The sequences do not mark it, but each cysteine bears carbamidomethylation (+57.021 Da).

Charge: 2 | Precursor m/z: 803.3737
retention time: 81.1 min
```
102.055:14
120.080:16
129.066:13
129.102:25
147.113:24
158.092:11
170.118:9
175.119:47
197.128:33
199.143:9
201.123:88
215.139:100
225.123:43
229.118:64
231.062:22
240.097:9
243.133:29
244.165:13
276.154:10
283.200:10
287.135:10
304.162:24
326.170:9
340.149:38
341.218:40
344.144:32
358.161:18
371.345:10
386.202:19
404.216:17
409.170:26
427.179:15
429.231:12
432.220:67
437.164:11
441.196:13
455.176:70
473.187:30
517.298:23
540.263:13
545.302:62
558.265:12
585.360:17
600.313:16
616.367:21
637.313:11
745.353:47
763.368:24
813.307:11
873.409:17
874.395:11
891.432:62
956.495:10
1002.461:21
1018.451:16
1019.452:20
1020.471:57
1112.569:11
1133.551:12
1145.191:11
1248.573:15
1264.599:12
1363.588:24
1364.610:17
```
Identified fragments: y1 +R (175.119), y2 +E (304.162), y3 +Q (432.220), y4 +I (545.302), y5 +W(+31.99) (763.368), y6 +Q (891.432), y7 +E (1020.471), y8 +L (1133.551), y9 +D (1248.573), b2 +EL (243.133), b3 +D (358.161), b4 +D (473.187), y1-NH3 (158.092), y2-NH3 (287.135), y5-H2O (745.353), y6-H2O (873.409), y6-NH3 (874.395), y7-H2O (1002.461), b2-H2O (225.123), b3-H2O (340.149), b4-H2O (455.176), a1 (102.055), a2 (215.139), internal-LD-CO (201.123), internal-LD (229.118), internal-DD (231.062), internal-LDD (344.144)
Candidate sequences:
1. ELDDLEQW(+31.99)IQER (high)
PTMs: dioxidation on W8 | Theoretical neutral mass: 1604.7318 Da | Explained intensity: 64% | Backbone bonds with an ion: 10 of 11 | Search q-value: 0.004

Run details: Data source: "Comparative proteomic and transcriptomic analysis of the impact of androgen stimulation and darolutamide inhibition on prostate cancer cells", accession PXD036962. The sample was obtained from Homo sapiens. Experimental condition: strain: VCaP; material: prostate cancer cell line. Cleaved with trypsin. How were the spectra acquired? On Q Exactive Plus, using HCD.